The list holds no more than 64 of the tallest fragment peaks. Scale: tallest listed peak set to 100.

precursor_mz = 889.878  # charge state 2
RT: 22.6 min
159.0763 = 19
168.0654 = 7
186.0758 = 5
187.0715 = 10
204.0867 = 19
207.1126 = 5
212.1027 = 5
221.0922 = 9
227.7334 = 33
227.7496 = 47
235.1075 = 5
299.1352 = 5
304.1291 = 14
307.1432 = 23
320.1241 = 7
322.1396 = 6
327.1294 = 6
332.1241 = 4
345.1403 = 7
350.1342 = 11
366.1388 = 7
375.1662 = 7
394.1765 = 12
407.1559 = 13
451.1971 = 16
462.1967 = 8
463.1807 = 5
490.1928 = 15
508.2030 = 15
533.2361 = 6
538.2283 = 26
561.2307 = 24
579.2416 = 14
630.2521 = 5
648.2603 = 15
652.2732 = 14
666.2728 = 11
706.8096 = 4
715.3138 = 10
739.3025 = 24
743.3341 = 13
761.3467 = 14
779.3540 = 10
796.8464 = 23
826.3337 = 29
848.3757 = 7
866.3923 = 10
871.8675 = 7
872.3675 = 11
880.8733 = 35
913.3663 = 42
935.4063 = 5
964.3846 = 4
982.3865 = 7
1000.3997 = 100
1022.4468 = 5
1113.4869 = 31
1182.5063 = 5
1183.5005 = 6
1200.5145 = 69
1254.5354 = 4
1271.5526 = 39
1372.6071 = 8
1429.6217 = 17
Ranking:
  DAYGTASLSSSSNSGSC[+57.0215]K (99%)
Calculated mass: 1777.7425 Da | Matched intensity: 77% | Backbone bonds with an ion: 15 of 17 | Measured neutral mass: 1777.741 Da
Interpreted peaks: 307.1432 (y2), 394.1765 (y3), 451.1971 (y4), 538.2283 (y5), 652.2732 (y6), 739.3025 (y7), 826.3337 (y8), 913.3663 (y9), 1000.3997 (y10), 1113.4869 (y11), 1200.5145 (y12), 1271.5526 (y13), 1372.6071 (y14), 1429.6217 (y15), 715.3138 (y15++), 796.8464 (y16++), 187.0715 (b2), 350.1342 (b3), 407.1559 (b4), 508.2030 (b5), 579.2416 (b6), 666.2728 (b7), 779.3540 (b8), 866.3923 (b9), 982.3865 (y10-H2O), 1182.5063 (y12-H2O), 1254.5354 (y13-NH3), 332.1241 (b3-H2O), 490.1928 (b5-H2O), 561.2307 (b6-H2O), 648.2603 (b7-H2O), 761.3467 (b8-H2O), 848.3757 (b9-H2O), 935.4063 (b10-H2O), 1022.4468 (b11-H2O), 159.0763 (a2), 322.1396 (a3), 880.8733 (p-H2O++), 207.1126 (int AY-CO), 221.0922 (int YG), 235.1075 (int AY), 1183.5005 (y12-H2O isotope)

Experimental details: The sample was digested using trypsin. Note that fragmentation was by HCD.